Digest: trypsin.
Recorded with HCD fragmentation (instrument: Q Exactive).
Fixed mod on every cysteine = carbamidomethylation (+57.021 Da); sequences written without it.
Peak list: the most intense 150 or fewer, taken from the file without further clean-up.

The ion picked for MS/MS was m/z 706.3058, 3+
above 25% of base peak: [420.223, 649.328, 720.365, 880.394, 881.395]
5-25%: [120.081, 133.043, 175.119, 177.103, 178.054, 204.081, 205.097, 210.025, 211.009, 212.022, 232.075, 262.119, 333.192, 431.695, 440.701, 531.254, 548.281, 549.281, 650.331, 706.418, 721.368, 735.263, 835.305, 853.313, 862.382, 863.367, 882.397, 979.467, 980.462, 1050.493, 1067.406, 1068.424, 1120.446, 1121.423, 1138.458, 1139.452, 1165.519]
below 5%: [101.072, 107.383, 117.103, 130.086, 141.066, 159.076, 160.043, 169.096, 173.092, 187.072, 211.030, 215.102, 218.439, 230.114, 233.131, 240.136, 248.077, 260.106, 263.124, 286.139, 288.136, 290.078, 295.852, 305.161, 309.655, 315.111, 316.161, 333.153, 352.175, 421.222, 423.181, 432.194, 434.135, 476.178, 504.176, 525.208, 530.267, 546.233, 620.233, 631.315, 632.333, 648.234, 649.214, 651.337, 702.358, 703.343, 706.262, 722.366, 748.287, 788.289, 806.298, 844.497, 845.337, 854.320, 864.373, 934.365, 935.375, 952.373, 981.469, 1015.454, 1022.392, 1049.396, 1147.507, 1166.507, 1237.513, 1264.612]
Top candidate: GFGASGSCEVDAVCATQSGTR (prob. 99%)
Molecular formula: C83H133N27O34S2 | Intensity explained: 82% | Cleavages seen: 14 of 20 | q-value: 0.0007 | Order taken from the database: G1-F2, S5-E9, G19-T20
Peak annotations: 101.072 [Q immonium] | 120.081 [F immonium] | 133.043 [C(cam) immonium] | 141.066 [int AS-H2O] | 159.076 [int AS] | 173.092 [int AT] | 175.119 [y1] | 177.103 [a2] | 187.072 [int DA] | 204.081 [int CA-CO] | 205.097 [b2] | 215.102 [int VD] | 230.114 [int TQ] | 232.075 [int CA] | 260.106 [int VC] | 262.119 [b3] | 263.124 [b3 iso1] | 286.139 [int VDA] | 305.161 [a4] | 316.161 [y3-NH3] | 333.153 [b4] | 333.192 [y3] | 352.175 [y7-NH3 2+] | 420.223 [y4] | 421.222 [y4 iso1] | 431.695 [y8-H2O 2+] | 432.194 [int VCAT] | 434.135 [int GSCE] | 440.701 [y8 2+] | 476.178 [int SCEV] | 504.176 [int CEVD] | 530.267 [y5-H2O] | 531.254 [y5-NH3] | 546.233 [b7-H2O] | 548.281 [y5] | 549.281 [y5 iso1] | 631.315 [y6-H2O] | 649.328 [y6] | 650.331 [y6 iso1] | 651.337 [y6 iso2] | 702.358 [y7-H2O] | 703.343 [y7-NH3] | 720.365 [y7] | 721.368 [y7 iso1] | 722.366 [y7 iso2] | 835.305 [b9-H2O] | 853.313 [b9] | 854.320 [b9 iso1] | 862.382 [y8-H2O] | 863.367 [y8-NH3] | 864.373 [y8-NH3 iso1] | 880.394 [y8] | 881.395 [y8 iso1] | 882.397 [y8 iso2] | 934.365 [b10-H2O] | 935.375 [b10-H2O iso1] | 952.373 [b10] | 979.467 [y9] | 980.462 [y9 iso1] | 981.469 [y9 iso2] | 1049.396 [b11-H2O] | 1050.493 [y10] | 1067.406 [b11] | 1120.446 [b12-H2O] | 1138.458 [b12] | 1139.452 [b12 iso1] | 1147.507 [y11-H2O] | 1165.519 [y11] | 1237.513 [b13] | 1264.612 [y12]